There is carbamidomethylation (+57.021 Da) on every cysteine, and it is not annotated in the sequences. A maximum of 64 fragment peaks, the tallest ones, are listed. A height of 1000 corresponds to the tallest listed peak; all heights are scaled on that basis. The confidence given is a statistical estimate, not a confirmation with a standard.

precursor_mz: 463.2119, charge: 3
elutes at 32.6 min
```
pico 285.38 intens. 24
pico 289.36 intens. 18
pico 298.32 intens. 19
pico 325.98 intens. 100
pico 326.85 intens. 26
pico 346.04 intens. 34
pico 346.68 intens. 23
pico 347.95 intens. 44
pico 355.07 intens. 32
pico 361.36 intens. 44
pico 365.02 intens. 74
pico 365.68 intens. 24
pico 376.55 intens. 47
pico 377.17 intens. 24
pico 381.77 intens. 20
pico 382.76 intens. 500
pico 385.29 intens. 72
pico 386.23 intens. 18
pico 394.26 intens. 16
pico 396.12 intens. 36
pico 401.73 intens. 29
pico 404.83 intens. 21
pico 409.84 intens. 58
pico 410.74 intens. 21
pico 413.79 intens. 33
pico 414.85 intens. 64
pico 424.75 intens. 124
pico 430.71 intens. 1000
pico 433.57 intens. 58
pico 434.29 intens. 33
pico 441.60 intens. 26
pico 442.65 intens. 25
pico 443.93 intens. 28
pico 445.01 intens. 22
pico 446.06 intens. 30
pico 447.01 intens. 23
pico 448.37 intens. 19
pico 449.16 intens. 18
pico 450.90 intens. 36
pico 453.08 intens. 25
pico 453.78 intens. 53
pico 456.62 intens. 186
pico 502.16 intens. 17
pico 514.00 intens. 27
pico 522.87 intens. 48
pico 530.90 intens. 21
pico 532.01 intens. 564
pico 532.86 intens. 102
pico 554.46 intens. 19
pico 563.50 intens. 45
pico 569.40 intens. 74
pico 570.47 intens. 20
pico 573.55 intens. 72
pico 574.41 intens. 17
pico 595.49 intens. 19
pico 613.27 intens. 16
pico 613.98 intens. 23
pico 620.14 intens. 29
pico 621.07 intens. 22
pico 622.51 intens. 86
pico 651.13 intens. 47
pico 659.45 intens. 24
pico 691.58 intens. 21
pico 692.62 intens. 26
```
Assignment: SGT(ph)PVHCPSPIR
Conf.: 0.80
Not ruled out: S(ph)GTPVHCPSPIR, probability 0.15
These differ only in where the modification sits.
From protein: BAG family molecular chaperone regulator 3 (Bag3, Q9JLV1)
Measured neutral mass: 1386.614 Da
Assignments, taking the likeliest candidate:
* 325.98 = b(3)
* 382.76 = y(10)-H3PO4(3+)
* 385.29 = y(3)
* 386.23 = y(3) M+1
* 424.75 = y(7)-H2O(2+)
* 430.71 = p-H3PO4(3+)
* 532.01 = y(9)(2+)
* 569.40 = y(5)
* 570.47 = y(5) M+1
* 622.51 = y(10)(2+)

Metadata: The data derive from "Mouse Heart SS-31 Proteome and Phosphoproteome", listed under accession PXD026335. The origin of the sample is Mus musculus. Hearts ground in liquid nitrogen, lysed in 8 M urea, reduced, alkylated and trypsin-digested, then desalted on tC18. Phosphopeptides enriched by Fe-IMAC; nanoLC C18 90 min gradient on an Orbitrap Velos, top-20 CID data-dependent acquisition. The sample: material: heart; extract: phosphopeptide enrichment (Fe-IMAC); method: LTQ Orbitrap Velos, CID ion trap MS/MS. The digestion used trypsin. The fragmentation method was CID. Fragment tolerance: 0.5 m/z.